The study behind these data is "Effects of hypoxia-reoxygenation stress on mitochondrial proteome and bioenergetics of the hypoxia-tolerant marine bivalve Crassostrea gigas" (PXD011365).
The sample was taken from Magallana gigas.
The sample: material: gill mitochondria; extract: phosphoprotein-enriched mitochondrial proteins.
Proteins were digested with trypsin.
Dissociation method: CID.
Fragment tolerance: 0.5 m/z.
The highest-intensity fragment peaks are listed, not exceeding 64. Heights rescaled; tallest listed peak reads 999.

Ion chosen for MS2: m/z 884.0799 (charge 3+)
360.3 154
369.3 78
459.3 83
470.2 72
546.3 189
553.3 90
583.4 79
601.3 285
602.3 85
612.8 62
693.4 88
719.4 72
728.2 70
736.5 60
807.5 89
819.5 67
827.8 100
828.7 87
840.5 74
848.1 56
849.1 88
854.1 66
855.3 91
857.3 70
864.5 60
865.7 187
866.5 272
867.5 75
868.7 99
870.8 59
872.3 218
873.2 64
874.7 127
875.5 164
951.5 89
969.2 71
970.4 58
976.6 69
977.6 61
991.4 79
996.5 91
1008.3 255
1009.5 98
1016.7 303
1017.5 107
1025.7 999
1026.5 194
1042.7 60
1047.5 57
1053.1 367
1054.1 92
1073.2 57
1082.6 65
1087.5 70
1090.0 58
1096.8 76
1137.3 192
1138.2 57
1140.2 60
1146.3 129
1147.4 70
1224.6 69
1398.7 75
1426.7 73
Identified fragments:
y3	360.3
y4	459.3
y5	546.3
y6	693.4
y7	807.5
y9	951.5
y12	1224.6
y12^2	612.8
y16^2	827.8
y20^2	1025.7
b6	601.3
b10	996.5
b14	1426.7
b21^2	1053.1
b23^2	1146.3
y10-17	991.4
y17-18^2	875.5
y20-18^2	1016.7
b5-18	470.2
b6-18	583.4
b22-18^2	1087.5
b23-18^2	1137.3
b6+i	602.3
Rank 1: SAVDDLPGQLDSEVSEGGSNFSVGQR
Match confidence: probable, 90%
Other contenders: none found
Mods: none; Monoisotopic mass: 2649.2154 Da; Matched intensity: 51%; Observed mass: 2649.218 Da; Order not shown by the fragments: S1-L6, P7-L10, D11-V14, S15-G17, G18-S19, G24-R26